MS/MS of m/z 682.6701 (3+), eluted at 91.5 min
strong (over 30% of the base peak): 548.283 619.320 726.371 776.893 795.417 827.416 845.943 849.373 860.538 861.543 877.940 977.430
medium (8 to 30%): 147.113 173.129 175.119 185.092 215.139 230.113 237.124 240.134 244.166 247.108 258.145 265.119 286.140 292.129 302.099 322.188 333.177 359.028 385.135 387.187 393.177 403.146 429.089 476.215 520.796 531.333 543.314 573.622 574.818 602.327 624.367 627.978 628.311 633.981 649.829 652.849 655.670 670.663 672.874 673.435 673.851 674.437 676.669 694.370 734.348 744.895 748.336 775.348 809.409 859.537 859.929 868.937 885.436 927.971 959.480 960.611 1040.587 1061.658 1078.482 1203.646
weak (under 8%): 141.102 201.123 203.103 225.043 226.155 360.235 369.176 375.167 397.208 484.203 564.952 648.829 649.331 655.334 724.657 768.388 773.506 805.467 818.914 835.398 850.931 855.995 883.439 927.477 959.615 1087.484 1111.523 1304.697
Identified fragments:
- y1, 147.11
- y2-H2O, 258.15
- b3, 292.13
- y3, 333.18
- b4-H2O, 375.17
- b4, 393.18
- internal PLGE, 397.21
- b5-H2O, 476.22
- y10^2+, 520.80
- y5, 543.31
- y11^2+, 602.33
- y6-H2O, 624.37
- y12^2+, 652.85
- parent-H2O^3+, 676.67
- y13-CH4SO^2+, 694.37
- y13^2+, 726.37
- y14-CH4SO^2+, 744.90
- y14^2+, 776.89
- y15-CH4SO^2+, 795.42
- y15^2+, 827.42
- y16-CH4SO^2+, 845.94
- y16-H2O^2+, 868.94
- y16^2+, 877.94
- y17-CH4SO^2+, 927.48
- y17-CH4SO^2+ isotope, 927.97
- y17^2+, 959.48
- y10, 1040.59
- y11, 1203.65
- y12, 1304.70
Proposed sequence: GAYTTTM[Oxidation]TYGGQRVPLGEK - 0.99
Mods: oxidation on M7; Elemental formula: C88H140N24O30S; Precursor mass error: -0.2 ppm; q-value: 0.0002; Neutral mass: 2044.988 Da; Order not fixed by the main ion series: G1-A2, G10-V14, P15-L16, G17-E18

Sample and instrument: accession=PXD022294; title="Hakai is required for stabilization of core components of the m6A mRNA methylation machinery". The sample was obtained from Drosophila melanogaster. Recorded for this sample: strain: S2R+; material: cells; genotype: control knockdown (lacZ dsRNA). Cleaved with trypsin. Setup: Q Exactive Plus, HCD.